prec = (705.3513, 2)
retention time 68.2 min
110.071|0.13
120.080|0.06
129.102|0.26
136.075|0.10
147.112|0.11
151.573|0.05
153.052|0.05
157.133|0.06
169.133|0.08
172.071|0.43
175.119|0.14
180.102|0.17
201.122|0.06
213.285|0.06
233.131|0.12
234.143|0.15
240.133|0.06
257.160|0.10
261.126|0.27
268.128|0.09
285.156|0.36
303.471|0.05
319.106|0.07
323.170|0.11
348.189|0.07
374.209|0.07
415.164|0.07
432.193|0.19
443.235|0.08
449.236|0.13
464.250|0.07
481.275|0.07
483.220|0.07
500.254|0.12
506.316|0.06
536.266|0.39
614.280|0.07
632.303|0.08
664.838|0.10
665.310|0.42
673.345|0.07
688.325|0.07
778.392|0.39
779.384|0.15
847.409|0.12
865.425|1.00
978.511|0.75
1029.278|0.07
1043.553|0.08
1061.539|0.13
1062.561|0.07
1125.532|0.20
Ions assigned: 147.112 [y_1 +K], 234.143 [y_2 +S], 348.189 [y_3 +N], 449.236 [y_4 +T], 536.266 [y_5 +S], 665.310 [y_6 +E], 778.392 [y_7 +L], 865.425 [y_8 +S], 978.511 [y_9 +L], 1125.532 [y_10 +M[Oxidation]], 172.071 [b_2 +GN], 285.156 [b_3 +L], 432.193 [b_4 +M[Oxidation]], 632.303 [b_6 +LS], 129.102 [y_1-H2O], 847.409 [y_8-H2O], 1061.539 [y_10-CH4SO], 268.128 [b_3-NH3], 415.164 [b_4-NH3], 481.275 [b_5-CH4SO], 257.160 [a_3], 201.122 [internal-LS], 233.131 [internal-LM[Oxidation]-CO], 261.126 [internal-LM[Oxidation]], 374.209 [internal-LM[Oxidation]L]
Proposed peptide: GNLM[Oxidation]LSLESTNSK [confident]
Modified residues: oxidation on M4; Calculated monoisotopic mass: 1408.6868 Da; Error: +0.9 ppm; Bonds covered: 11 of 12; From protein: MlpA (BATR1942_06160, A0ABM5LWN6); Protein's organism: Bacillus atrophaeus; Precursor neutral mass: 1408.688 Da

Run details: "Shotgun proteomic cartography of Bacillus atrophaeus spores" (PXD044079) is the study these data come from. The sample was prepared from Bacillus atrophaeus ATCC 9372. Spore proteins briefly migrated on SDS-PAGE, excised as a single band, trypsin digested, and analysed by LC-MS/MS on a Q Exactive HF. Experimental condition: strain: ATCC 9372; material: spores; extract: SDS-PAGE single band, trypsin digest. Enzyme used for proteolysis: trypsin. Spectrometer: Q Exactive HF.